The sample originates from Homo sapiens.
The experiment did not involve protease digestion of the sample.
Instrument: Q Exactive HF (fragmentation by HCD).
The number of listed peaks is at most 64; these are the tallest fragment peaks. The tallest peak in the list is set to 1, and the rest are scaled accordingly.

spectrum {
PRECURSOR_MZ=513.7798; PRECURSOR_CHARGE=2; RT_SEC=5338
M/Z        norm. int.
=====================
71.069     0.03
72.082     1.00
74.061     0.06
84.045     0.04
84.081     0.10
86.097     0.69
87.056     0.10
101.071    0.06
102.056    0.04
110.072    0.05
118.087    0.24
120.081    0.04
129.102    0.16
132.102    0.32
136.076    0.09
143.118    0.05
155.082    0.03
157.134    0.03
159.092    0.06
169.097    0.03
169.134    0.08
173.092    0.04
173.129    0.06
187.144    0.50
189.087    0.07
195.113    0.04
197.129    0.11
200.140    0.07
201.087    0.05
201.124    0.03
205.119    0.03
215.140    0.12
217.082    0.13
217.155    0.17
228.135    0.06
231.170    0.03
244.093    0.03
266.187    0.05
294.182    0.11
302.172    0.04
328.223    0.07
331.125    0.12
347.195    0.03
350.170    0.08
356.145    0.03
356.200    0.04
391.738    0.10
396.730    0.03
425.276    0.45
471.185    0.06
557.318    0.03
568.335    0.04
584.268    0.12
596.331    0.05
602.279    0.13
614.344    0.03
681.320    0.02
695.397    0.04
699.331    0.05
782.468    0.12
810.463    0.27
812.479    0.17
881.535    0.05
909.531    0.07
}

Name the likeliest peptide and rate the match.
SENISAPPVL
Confidence: secure, 99%

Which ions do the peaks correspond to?
Imm-V 72.082, Imm-E-H2O 84.045, Imm-L/I 86.097, Imm-N 87.056, Imm-E 102.056, y1 132.102, int(AP) 169.097, int(PV-CO) 169.134, int(IS-CO) 173.129, a2 189.087, int(PP) 195.113, int(PV) 197.129, int(NI-CO) 200.140, int(IS) 201.124, b2 217.082, int(NI) 228.135, y2 231.170, int(EN) 244.093, int(PPV) 294.182, y3 328.223, b3 331.125, y4 425.276, b6-H2O 584.268, b6 602.279, b7-H2O 681.320, b7 699.331

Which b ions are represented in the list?
b2, b3, b6 and b7.

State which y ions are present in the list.
y1, y2, y3 and y4.